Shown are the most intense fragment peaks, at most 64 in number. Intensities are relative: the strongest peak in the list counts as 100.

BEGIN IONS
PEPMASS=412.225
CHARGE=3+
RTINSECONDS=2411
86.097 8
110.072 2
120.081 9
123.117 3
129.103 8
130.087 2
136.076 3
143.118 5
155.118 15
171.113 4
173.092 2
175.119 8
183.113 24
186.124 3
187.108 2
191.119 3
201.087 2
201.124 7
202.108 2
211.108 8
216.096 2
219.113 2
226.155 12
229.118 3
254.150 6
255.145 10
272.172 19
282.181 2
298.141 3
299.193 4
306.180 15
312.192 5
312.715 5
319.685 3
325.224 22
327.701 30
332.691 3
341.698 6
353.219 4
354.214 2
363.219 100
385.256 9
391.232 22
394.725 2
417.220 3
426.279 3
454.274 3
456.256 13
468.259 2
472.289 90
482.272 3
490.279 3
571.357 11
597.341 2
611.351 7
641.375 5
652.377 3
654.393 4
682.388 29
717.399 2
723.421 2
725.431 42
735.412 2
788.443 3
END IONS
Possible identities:
- VEAFFGKPPSR (confidence 85%)
- other (confidence 15%)
Modifications: none; Calculated monoisotopic mass: 1233.6506 Da; Share of listed intensity explained: 9%; Cleavages seen: 6 of 10; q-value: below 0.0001; Observed mass: 1233.653 Da
Peak assignments: imm F (120.081), y1 (175.119), a2 (201.124), b2-H2O (211.108), b2 (229.118), y7^2 (394.725), y4 (456.256), y8^2 (468.259), y6 (641.375), y7 (788.443)

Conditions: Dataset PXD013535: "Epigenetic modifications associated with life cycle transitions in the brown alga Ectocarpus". Sample: Ectocarpus siliculosus. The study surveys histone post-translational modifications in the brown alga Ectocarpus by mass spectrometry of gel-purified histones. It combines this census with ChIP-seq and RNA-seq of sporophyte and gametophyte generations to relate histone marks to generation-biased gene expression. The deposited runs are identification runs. Conditions of this sample: strain: Ec32; material: histones from isolated nuclei; extract: acid-extracted histones, SDS-PAGE gel band, protease digest. Digestion of the proteins employed trypsin. Instrument: Q Exactive HF-X; fragmentation: HCD.